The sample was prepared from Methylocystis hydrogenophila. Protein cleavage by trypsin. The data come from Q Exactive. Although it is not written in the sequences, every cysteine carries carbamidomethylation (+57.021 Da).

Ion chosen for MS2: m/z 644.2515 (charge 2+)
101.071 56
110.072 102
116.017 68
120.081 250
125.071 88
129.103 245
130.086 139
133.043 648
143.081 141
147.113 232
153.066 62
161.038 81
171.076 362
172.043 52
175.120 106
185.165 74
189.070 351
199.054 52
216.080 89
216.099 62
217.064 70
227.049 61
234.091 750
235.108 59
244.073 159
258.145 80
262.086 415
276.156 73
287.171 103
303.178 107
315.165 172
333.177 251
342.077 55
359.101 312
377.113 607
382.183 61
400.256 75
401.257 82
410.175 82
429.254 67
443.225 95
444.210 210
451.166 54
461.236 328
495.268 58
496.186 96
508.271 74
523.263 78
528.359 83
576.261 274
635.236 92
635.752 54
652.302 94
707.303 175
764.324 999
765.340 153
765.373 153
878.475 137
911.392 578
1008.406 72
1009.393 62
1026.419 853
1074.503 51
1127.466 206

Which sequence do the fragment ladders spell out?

Precursor m/z = 644.2515, charge = 2+, neutral mass = 1286.488 Da.

The y series is read from the C-terminus and starts from water plus a proton (19.018):
y1 147.113: +128.095 = K
y2 276.156: +129.043 = E
y3 333.177: +57.021 = G
y4 461.236: +128.059 = Q
y5 576.261: +115.025 = D
y6 707.303: +131.042 = M
y7 764.324: +57.021 = G
y8 911.392: +147.068 = F
y9 1026.419: +115.027 = D
y10 1127.466: +101.047 = T
Last y ion to MH+: 160.03 = C(+57.02)

b ladder from the N-terminus, baseline proton = 1.007:
b2 262.086: +261.079 = a mass that would fit C(+57.02) + T, or M(+15.99) + N
b3 377.113: +115.027 = D

We match the spectrum to CTDFGMDQGEK, calculated mass 1286.491 Da.

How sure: 99%
Ions assigned: 101.071 -> imm Q, 120.081 -> imm F, 129.103 -> y1-H2O, 130.086 -> y1-NH3, 133.043 -> a1, 147.113 -> y1, 189.070 -> int(GM), 234.091 -> a2, 244.073 -> b2-H2O, 258.145 -> y2-H2O, 262.086 -> b2, 276.156 -> y2, 315.165 -> y3-H2O, 333.177 -> y3, 359.101 -> b3-H2O, 377.113 -> b3, 443.225 -> y4-H2O, 444.210 -> y4-NH3, 451.166 -> int(DFGM), 461.236 -> y4, 576.261 -> y5, 707.303 -> y6, 764.324 -> y7, 911.392 -> y8, 1008.406 -> y9-H2O, 1009.393 -> y9-NH3, 1026.419 -> y9, 1127.466 -> y10